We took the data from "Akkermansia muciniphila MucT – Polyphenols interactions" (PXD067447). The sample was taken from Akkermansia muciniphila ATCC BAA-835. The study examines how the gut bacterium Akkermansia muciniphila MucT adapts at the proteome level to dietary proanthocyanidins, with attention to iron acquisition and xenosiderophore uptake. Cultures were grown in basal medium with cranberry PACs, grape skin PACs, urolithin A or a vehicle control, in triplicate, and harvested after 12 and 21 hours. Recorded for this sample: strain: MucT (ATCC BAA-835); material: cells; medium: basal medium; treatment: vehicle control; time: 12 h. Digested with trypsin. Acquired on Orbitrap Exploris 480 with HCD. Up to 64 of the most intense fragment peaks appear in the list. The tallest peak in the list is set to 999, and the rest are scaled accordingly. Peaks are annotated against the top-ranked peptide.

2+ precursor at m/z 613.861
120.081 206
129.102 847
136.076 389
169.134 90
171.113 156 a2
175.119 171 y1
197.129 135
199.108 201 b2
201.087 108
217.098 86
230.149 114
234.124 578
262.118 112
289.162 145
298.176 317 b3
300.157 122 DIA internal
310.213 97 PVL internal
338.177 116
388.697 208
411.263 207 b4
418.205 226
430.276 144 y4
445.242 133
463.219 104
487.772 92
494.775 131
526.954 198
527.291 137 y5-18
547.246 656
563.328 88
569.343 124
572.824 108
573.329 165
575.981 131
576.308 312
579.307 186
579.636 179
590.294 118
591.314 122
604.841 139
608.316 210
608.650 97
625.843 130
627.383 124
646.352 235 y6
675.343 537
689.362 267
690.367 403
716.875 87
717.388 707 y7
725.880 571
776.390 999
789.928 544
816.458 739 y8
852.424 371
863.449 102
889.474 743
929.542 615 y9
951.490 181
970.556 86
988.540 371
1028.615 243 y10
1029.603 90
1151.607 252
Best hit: TPVLVATDIAAR
How sure: 99%
Intensity explained: 25%
Bond coverage: 7 of 11
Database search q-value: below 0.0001
From protein: DEAD-box ATP-dependent RNA helicase RhpA (Amuc_0015, B2UL73)
Protein positions: 300-311
Taxon: Akkermansia muciniphila
Neutral mass: 1225.707 Da
Further peaks fit a co-eluting peptide: NFKAEVYVLTKEEGGR (3+), giving b2 262.12, y3 289.16, y4 418.21, y5 547.25, b5 590.29, y6 675.34, b6 689.36, y7 776.39, b7 852.42, y8 889.47, b8 951.49, y9 988.54, y10 1151.61